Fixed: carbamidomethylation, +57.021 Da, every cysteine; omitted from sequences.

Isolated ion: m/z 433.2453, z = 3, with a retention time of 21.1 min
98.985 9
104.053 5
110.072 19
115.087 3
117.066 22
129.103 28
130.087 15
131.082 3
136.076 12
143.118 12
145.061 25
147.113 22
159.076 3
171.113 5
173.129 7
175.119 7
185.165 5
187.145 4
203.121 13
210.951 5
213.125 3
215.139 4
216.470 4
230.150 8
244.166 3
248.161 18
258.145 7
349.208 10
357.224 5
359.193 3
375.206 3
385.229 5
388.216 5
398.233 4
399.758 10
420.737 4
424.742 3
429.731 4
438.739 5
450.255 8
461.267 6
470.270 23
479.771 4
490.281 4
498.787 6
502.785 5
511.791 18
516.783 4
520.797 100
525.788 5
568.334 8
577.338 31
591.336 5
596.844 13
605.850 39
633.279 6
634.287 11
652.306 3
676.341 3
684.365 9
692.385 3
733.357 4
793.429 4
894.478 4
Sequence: SGLTVRPHTTTK
Confidence: confident, 99%
Formula: C55H96N18O18
Calculated mass: 1296.7150 Da
Mass error: -0.7 ppm
Intensity explained: 73%
Backbone bonds with an ion: 10 of 11
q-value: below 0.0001
Source protein: glutathione-disulfide reductase (GSR, D7G8E2)
Residues: 77-88
Measured neutral mass: 1296.714 Da
Residues whose order the peaks leave open: P7-H8
Annotation: 520.797 -> y9^2+ | 605.850 -> y11^2+ | 577.338 -> y10^2+ | 129.103 -> y1-H2O | 145.061 -> b2 | 470.270 -> y8^2+ | 147.113 -> y1 | 117.066 -> a2 | 110.072 -> immonium H | 248.161 -> y2 | 511.791 -> y9-H2O^2+ | 130.087 -> y1-NH3 | 596.844 -> y11-H2O^2+ | 143.118 -> internal GL-CO | 349.208 -> y3 | 684.365 -> y6 | 230.150 -> a3 | 450.255 -> y4 | 568.334 -> y10-H2O^2+ | 258.145 -> b3 | 461.267 -> y8-H2O^2+ | 171.113 -> internal GL | 357.224 -> internal TVR | 385.229 -> y10^3+ | 525.788 -> b10^2+ | 420.737 -> y7^2+ | 215.139 -> internal LT | 516.783 -> b10-H2O^2+ | 187.145 -> internal LT-CO | 359.193 -> b4 | 424.742 -> b8^2+

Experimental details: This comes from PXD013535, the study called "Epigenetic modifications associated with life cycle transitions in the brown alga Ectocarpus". Sample species: Ectocarpus siliculosus. Conditions of this sample: strain: Ec32; material: histones from isolated nuclei; extract: acid-extracted histones, SDS-PAGE gel band, protease digest. The peptides result from digestion with trypsin. For these measurements the instrument was Q Exactive HF-X and fragmentation was done by HCD.